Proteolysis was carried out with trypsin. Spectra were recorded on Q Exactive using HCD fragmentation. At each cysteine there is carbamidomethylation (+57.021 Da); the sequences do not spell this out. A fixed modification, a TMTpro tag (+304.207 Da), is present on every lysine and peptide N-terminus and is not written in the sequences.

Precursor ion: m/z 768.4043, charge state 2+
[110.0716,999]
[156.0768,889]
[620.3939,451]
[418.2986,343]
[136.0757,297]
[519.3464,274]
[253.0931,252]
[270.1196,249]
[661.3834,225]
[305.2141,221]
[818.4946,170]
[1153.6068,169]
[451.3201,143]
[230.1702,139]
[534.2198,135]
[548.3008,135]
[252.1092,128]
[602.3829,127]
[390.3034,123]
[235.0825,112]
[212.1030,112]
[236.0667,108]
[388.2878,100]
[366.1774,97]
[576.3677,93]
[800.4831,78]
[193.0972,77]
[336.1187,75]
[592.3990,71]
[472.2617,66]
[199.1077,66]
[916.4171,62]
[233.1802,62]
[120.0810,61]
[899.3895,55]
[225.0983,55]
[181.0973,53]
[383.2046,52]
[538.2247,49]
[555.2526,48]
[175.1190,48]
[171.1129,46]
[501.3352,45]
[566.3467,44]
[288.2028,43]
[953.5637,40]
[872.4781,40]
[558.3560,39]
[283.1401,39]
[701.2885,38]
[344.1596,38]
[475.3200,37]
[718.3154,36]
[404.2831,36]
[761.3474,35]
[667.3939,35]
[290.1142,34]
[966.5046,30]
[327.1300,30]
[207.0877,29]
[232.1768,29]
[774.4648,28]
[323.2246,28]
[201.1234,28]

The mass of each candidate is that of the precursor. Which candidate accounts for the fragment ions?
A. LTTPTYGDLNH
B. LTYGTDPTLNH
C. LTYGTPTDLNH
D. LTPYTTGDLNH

A

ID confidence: secure
Identified fragments:
y1 +H	156.0768
y2 +N	270.1196
y3 +L	383.2046
y5 +GD	555.2526
y6 +Y	718.3154
y8 +PT	916.4171
b1 +L	418.2986
b2 +T	519.3464
b3 +T	620.3939
b5 +PT	818.4946
b8 +YGD	1153.6068
y2-H2O	252.1092
y2-NH3	253.0931
y3-NH3	366.1774
y5-NH3	538.2247
y6-NH3	701.2885
y8-NH3	899.3895
b2-H2O	501.3352
b3-H2O	602.3829
b5-H2O	800.4831
a1	390.3034
a3	592.3990
TP-CO internal	171.1129
TP-H2O internal	181.0973
TP internal	199.1077
YGD internal	336.1187
PTYGD internal	534.2198
immonium H	110.0716
immonium Y	136.0757
intact tag	305.2141